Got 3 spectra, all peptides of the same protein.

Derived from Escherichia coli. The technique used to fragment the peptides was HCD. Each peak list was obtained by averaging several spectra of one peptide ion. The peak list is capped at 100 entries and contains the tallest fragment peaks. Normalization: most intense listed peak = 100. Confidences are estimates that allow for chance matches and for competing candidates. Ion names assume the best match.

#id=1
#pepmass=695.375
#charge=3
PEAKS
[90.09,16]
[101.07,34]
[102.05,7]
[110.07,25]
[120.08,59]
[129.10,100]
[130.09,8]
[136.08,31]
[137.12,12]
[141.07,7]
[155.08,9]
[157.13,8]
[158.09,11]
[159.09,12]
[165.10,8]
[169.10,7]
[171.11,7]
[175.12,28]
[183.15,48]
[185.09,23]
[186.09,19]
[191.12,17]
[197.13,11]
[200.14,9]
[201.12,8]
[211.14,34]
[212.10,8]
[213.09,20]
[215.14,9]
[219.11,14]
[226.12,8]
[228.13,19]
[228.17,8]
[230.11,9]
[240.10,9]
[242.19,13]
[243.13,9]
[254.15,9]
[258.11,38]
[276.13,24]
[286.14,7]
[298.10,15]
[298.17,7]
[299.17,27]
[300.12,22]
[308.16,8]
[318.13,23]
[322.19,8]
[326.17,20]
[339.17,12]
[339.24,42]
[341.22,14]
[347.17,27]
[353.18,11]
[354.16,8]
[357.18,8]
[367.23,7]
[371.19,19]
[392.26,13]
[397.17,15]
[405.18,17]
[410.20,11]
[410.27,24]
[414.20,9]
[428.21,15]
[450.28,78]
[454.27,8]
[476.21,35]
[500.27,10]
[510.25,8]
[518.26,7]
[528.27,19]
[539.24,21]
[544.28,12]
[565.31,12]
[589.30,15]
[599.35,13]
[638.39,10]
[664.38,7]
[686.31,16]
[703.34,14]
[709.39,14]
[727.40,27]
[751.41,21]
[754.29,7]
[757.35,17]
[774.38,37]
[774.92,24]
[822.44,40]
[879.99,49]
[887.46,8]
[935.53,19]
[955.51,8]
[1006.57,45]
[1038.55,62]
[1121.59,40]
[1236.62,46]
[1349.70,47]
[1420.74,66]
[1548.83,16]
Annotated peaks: {"y1": 175.12, "y2": 322.19, "y3": 450.28, "y4": 565.31, "y6": 751.41, "y7": 822.44, "y8": 935.53, "y9": 1006.57, "y10": 1121.59, "y11": 1236.62, "y12": 1349.70, "b3": 318.13, "b5": 528.27, "b6": 664.38, "b14": 1420.74, "b18^2+": 955.51, "y1-NH3": 158.09, "b2-H2O": 185.09, "b3-H2O": 300.12, "b4-H2O": 397.17, "b5-H2O": 510.25, "a5": 500.27, "int DPL": 326.17, "int DAIA": 371.19, "immonium F": 120.08}
Peptide call: TTDPLK[Label:13C(6)15N(2)]ALDDAIASVDKFR (near certain)

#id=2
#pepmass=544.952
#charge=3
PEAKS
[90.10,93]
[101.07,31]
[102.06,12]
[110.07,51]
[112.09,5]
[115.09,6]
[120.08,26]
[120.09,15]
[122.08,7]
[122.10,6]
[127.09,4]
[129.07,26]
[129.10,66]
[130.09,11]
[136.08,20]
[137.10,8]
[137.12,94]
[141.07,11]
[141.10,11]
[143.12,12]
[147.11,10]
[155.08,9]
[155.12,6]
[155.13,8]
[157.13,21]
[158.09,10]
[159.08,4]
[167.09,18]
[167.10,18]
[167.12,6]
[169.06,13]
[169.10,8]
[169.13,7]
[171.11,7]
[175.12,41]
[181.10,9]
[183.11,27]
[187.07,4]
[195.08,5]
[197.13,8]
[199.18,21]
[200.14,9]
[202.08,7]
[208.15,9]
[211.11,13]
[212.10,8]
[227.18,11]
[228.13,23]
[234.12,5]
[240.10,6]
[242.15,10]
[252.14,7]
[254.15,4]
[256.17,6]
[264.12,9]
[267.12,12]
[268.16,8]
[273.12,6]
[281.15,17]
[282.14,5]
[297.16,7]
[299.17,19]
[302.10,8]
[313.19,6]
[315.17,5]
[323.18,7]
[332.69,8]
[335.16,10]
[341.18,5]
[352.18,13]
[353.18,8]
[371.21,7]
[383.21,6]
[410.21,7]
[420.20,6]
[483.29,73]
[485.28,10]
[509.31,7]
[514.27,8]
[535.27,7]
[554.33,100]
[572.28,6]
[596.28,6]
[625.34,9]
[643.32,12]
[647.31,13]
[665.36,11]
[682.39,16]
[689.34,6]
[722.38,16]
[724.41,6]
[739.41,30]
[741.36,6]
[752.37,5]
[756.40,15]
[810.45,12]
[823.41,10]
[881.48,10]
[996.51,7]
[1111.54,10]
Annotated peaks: {"y2": 299.17, "y4": 483.29, "y4^2+": 242.15, "y5": 554.33, "y6": 682.39, "y7": 739.41, "y8": 810.45, "y9": 881.48, "y10": 996.51, "y11": 1111.54, "b2": 228.13, "b3": 315.17, "b7": 752.37, "b8": 823.41, "y1-H2O": 167.12, "y2-NH3": 282.14, "y3-NH3": 353.18, "y6-NH3": 665.36, "y7-NH3": 722.38, "b2-NH3": 211.11, "b3-H2O": 297.16, "a2": 200.14, "int AIA": 256.17, "int NSA": 273.12, "int DDA": 302.10, "int QAI": 313.19, "int AK[Label:13C(6)15N(2)]D": 323.18, "int SAK[Label:13C(6)15N(2)]D": 410.21, "immonium Q": 101.07}
Peptide call: INSAK[Label:13C(6)15N(2)]DDAAGQAIANR[Label:13C(6)15N(4)] (near certain)

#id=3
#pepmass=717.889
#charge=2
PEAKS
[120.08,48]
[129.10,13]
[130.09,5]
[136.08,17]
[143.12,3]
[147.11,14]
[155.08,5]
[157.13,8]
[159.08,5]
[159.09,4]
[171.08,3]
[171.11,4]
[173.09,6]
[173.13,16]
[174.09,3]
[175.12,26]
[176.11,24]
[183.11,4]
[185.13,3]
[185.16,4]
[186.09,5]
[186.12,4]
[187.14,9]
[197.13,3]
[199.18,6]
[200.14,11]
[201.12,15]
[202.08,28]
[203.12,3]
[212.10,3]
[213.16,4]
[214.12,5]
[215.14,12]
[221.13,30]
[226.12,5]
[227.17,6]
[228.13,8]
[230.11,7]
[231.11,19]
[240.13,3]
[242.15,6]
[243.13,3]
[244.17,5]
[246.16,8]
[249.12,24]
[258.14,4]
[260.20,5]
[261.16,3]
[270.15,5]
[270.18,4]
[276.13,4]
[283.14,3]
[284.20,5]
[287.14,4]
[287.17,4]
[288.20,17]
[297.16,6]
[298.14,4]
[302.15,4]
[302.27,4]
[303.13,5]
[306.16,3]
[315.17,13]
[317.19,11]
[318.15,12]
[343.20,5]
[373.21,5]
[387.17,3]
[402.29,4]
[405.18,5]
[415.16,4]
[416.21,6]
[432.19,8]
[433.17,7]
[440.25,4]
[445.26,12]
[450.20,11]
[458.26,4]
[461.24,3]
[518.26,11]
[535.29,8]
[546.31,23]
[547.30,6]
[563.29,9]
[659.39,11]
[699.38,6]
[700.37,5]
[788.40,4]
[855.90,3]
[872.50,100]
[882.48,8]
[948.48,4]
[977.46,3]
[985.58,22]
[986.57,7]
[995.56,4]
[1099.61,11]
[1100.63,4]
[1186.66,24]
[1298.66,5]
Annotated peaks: {"y1": 175.12, "y2": 246.16, "y3": 317.19, "y4": 445.26, "y5": 546.31, "y6": 659.39, "y8": 872.50, "y9": 985.58, "y10": 1099.61, "y11": 1186.66, "b2": 249.12, "b4": 450.20, "b5": 563.29, "y7-NH3": 699.38, "b2-H2O": 231.11, "b3-H2O": 318.15, "b4-H2O": 432.19, "b4-NH3": 433.17, "a2": 221.13, "a5": 535.29, "int GL-CO": 143.12, "int GL": 171.11, "int SN-CO": 174.09, "int K[Formyl]G-CO": 186.12, "int LT-CO": 187.14, "int LT-H2O": 197.13, "int NI-CO": 200.14, "int SN": 202.08, "int TQ-H2O": 212.10, "int K[Formyl]G": 214.12, "int LT": 215.14, "int NI": 228.13, "int TQ": 230.11, "int IK[Formyl]": 270.18, "int SNI-H2O": 297.16, "int TSN": 303.13, "int SNI": 315.17, "int LTQ": 343.20, "int TSNI": 416.21, "immonium F": 120.08, "y5 13C": 547.30, "y9 13C": 986.57, "y10 13C": 1100.63}
Peptide call: FTSNIK[Formyl]GLTQAAR (near certain)

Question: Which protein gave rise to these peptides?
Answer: Flagellin (fliC, P04949).

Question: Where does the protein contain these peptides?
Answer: INSAKDDAAGQAIANR (38-53), FTSNIKGLTQAAR (54-66), TTDPLKALDDAIASVDKFR (407-425).

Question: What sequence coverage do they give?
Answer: That is 48 of 498 residues, so 10%.